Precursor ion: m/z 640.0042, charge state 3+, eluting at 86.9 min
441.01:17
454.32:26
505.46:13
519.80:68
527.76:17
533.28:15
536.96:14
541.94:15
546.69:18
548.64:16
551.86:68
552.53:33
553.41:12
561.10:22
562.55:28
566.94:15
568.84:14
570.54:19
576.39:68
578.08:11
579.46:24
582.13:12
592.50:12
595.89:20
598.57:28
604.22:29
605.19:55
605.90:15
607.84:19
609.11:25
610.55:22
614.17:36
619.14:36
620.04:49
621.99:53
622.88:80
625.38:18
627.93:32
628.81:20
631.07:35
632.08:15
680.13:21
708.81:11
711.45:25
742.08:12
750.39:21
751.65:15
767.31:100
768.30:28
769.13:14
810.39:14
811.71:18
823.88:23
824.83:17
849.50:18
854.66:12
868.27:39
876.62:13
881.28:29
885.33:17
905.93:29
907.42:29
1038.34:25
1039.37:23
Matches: {"[Carbamidomethyl]-VSVIHVTNMISFNFPR": "leaning, 80%"}
Peak identities: 533.28 -> y4; 680.13 -> y5 +F; 767.31 -> y6 +S; 614.17 -> y10++; 907.42 -> b8; 454.32 -> b8++; 1038.34 -> b9 +M; 519.80 -> b9++; 576.39 -> b10++ +I; 620.04 -> b11++ +S; 823.88 -> b14++ +FNF; 750.39 -> b13++ or y6-NH3; 768.30 -> y6 13C

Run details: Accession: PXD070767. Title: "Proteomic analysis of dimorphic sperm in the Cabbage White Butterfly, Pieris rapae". Origin (species): Pieris rapae rapae. The sample: health: wild-caught adult male. Peptides were generated by digestion with trypsin. Acquisition: CID on Orbitrap Fusion Lumos. Expect fragment mass errors of up to 0.5 m/z.